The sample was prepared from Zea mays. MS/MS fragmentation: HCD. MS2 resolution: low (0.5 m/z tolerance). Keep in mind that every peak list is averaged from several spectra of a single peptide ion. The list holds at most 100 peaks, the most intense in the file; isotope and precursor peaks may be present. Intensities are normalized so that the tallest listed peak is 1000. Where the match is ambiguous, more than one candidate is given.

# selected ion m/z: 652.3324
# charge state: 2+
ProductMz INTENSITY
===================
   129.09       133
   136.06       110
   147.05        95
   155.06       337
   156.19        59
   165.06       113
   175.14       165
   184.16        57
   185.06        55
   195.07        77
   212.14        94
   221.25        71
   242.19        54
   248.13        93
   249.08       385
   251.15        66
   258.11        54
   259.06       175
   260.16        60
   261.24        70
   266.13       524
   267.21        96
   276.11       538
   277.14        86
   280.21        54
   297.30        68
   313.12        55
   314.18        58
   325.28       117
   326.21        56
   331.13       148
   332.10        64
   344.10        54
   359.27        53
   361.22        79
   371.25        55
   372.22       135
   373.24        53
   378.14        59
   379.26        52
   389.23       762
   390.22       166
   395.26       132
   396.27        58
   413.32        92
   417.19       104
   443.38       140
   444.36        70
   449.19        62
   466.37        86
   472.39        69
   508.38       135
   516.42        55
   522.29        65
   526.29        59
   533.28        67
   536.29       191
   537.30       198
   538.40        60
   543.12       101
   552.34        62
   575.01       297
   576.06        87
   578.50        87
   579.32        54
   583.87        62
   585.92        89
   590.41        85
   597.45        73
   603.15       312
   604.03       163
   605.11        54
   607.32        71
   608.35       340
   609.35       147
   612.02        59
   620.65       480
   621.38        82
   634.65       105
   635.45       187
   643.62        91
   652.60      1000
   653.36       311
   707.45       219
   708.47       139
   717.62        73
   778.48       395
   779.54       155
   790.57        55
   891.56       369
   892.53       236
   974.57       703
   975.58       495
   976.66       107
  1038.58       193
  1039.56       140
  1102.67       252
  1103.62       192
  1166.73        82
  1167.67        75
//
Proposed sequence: HQM(+15.99)LAVAAAGYR
Confidence: 99%
Modified residues: oxidation on M3; Formula: C56H90N18O16S; Calculated mass: 1302.6503 Da; Share of listed intensity explained: 29%; Bonds covered: 10 of 11
Ions assigned: {"266.13": "b2", "778.48": "y8", "249.08": "b2-NH3", "891.56": "y9", "608.35": "y6", "892.53": "y9 isotope", "707.45": "y7", "537.30": "y5", "1038.58": "y10", "175.14": "y1", "779.54": "y8 isotope", "609.35": "y6 isotope", "1039.56": "y10 isotope", "395.26": "y3", "136.06": "Imm-Y", "248.13": "b2-H2O", "413.32": "b3", "643.62": "parent-H2O++", "466.37": "y4", "1166.73": "y11", "1167.67": "y11 isotope", "597.45": "b5", "583.87": "y11++", "538.40": "y5 isotope", "378.14": "y3-NH3", "526.29": "b4"}